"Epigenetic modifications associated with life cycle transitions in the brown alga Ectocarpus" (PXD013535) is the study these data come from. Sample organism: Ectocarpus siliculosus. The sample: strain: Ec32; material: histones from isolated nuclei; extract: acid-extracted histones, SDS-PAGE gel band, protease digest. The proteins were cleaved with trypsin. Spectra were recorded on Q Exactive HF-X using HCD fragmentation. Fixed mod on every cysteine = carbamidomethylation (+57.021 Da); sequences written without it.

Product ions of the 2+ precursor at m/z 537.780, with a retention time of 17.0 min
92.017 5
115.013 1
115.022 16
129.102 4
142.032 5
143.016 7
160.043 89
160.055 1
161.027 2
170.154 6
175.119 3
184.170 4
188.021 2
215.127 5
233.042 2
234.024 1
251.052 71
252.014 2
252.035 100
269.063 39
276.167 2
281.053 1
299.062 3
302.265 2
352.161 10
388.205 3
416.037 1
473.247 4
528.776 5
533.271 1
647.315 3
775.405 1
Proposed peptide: EGLKNQETR
Estimated probability: 0.90
Next best: nothing close
Bond coverage: 5 of 8 | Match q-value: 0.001 | Taxon: Ectocarpus siliculosus
Peak annotations: 175.119 is y1+; 276.167 is y2+; 533.271 is y4+; 647.315 is y5+; 775.405 is y6+; 388.205 is y6++; 528.776 is p-H2O++